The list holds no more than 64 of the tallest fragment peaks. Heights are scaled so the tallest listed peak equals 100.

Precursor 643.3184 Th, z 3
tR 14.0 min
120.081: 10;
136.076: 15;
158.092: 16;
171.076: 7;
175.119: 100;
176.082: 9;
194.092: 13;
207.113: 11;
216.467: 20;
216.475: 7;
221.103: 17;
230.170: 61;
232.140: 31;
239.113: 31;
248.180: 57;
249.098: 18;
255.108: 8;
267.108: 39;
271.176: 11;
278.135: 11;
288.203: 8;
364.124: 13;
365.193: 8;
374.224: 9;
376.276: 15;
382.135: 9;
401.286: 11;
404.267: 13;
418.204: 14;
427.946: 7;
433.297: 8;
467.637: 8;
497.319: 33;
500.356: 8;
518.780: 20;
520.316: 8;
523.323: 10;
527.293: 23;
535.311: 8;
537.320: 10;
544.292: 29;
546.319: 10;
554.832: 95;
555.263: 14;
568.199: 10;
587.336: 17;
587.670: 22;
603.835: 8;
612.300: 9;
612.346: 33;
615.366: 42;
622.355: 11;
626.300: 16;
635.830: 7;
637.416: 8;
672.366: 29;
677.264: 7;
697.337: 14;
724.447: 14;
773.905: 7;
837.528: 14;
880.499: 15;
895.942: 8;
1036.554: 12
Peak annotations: {"175.12": "y1 +R", "288.20": "y2 +I", "401.29": "y3 +L", "500.36": "y4 +V", "637.42": "y5 +H", "724.45": "y6 +S", "837.53": "y7 +L", "497.32": "y8(2+) +R", "554.83": "y9(2+) +D", "612.35": "y10(2+) +D", "773.91": "y13(2+) +EGH", "895.94": "y15(2+) +ED", "267.11": "b2 +HE", "382.14": "b3 +D", "568.20": "b5 +EG", "158.09": "y1-NH3", "271.18": "y2-NH3", "546.32": "y9-NH3(2+)", "603.84": "y10-NH3(2+)", "672.37": "y11-NH3(2+)", "249.10": "b2-H2O", "364.12": "b3-H2O", "239.11": "a2"}
Leading candidate: HEDEGHDDRLSHVLIR (almost certain, 99%)
Elemental formula: C80H126N28O28 | Calculated monoisotopic mass: 1926.9296 Da | Precursor error: +1.9 ppm | Explained intensity: 45% | Neutral mass: 1926.933 Da | Stretches of unproven order: E4-G5

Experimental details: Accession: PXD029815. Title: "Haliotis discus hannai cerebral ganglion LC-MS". organism=Haliotis discus hannai. Recorded for this sample: run type: fraction series; material: cerebral ganglion; time of day: 00:00 (group D) and 12:00 (group L) mixed in TMT set. Protease for the digest: trypsin. The mass spectrometer used was LTQ FT, with HCD as the fragmentation method.